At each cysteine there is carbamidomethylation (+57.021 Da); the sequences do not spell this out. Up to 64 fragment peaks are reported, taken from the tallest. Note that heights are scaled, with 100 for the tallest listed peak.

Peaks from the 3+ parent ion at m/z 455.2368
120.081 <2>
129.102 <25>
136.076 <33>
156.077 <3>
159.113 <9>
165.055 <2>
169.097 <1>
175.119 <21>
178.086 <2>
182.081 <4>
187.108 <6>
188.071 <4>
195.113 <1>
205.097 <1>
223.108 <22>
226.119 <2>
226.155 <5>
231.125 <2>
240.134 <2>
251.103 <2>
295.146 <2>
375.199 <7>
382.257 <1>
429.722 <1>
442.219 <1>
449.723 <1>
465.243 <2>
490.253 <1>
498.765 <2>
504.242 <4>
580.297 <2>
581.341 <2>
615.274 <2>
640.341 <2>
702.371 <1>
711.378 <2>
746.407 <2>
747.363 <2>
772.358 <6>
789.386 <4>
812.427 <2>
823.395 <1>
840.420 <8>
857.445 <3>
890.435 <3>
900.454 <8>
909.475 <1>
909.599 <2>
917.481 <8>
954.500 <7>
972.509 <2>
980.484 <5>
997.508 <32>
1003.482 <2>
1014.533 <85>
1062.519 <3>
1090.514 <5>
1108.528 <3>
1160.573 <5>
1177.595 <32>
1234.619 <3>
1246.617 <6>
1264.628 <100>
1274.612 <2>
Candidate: VSYPKREEAER
Match confidence: confident
Formula: C58H94N18O20
Intensity explained: 78%
Neutral mass: 1362.689 Da
Peptide ends: one end was not made by the enzyme
Residues the ladder does not order: R6-E7, A9-E10
Fragment assignments:
136.076  Imm-Y
159.113  a2+
169.097  b2-H2O+
175.119  y1+
187.108  b2+
223.108  int(SY-CO)
226.155  int(PK)
251.103  int(SY)
375.199  y3+
382.257  int(PKR)
498.765  y8-H2O++
504.242  y4+
580.297  y9-H2O++
615.274  y5-H2O+
640.341  int(PKREE)
711.378  int(PKREEA)
772.358  y6-NH3+
789.386  y6+
900.454  y7-NH3+
917.481  y7+
997.508  y8-NH3+
1014.533  y8+
1160.573  y9-NH3+
1177.595  y9+
1246.617  y10-H2O+
1264.628  y10+

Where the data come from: The material is from Caenorhabditis elegans. Recorded for this sample: strain: syp-4::ha(ie29); gfp::cosa-1(meIs8); genotype: HA-tagged SYP-4, GFP-tagged COSA-1; material: meiotic nuclei from germline; time: young adult (48 hours after L1); medium: peptone-enriched nematode growth medium with E. coli OP50; treatment: bait: anti-HA antibody (SYP-4::HA); extract: anti-HA immunoprecipitation, in-gel digestion. Peptides were generated by digestion with chymotrypsin.